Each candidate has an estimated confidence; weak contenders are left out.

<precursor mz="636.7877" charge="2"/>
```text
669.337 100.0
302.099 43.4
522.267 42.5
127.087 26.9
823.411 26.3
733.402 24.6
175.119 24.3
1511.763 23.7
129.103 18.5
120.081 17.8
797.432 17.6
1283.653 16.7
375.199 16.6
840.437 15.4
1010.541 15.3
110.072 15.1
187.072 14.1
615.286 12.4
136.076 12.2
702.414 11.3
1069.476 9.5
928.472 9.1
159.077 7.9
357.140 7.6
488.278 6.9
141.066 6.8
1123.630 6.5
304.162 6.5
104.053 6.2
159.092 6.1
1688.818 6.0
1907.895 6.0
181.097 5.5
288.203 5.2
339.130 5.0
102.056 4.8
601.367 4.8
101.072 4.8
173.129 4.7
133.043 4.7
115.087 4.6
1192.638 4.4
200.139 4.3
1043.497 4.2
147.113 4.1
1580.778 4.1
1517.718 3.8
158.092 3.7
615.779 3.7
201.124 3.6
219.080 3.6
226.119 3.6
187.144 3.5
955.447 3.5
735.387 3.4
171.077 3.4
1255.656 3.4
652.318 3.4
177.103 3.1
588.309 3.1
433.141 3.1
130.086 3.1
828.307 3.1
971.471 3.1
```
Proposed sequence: ADDMK[Carbamyl]FFAER (strong)
Mods: carbamylation on K5
Monoisotopic mass: 1271.5605 Da
Precursor mass error: +0.3 ppm
Intensity explained: 49%
Bond coverage: 8 of 9
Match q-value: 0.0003
Neutral mass: 1271.561 Da
Stretches of unproven order: A1-D2
Assignments: 102.06 -> immonium E, 104.05 -> immonium M, 120.08 -> immonium F, 158.09 -> y_1-NH3, 159.08 -> a_2, 175.12 -> y_1, 187.07 -> b_2, 302.10 -> b_3, 304.16 -> y_2, 375.20 -> y_3, 433.14 -> b_4, 522.27 -> y_4, 669.34 -> y_5, 823.41 -> y_6-NH3, 840.44 -> y_6, 971.47 -> y_7, 1069.48 -> y_8-NH3

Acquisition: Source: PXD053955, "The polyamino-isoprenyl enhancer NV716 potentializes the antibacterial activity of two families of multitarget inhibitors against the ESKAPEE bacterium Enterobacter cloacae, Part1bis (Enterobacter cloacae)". Species sampled: Enterobacter cloacae. Conditions of this sample: strain: ATCC 23355; material: cell lysate; extract: streptavidin enrichment of click-labelled proteins. The digesting enzyme was trypsin. Measurements were performed with Q Exactive Plus as the instrument. Fragment m/z values are singly charged equivalents where a charge could be assigned, and as recorded otherwise.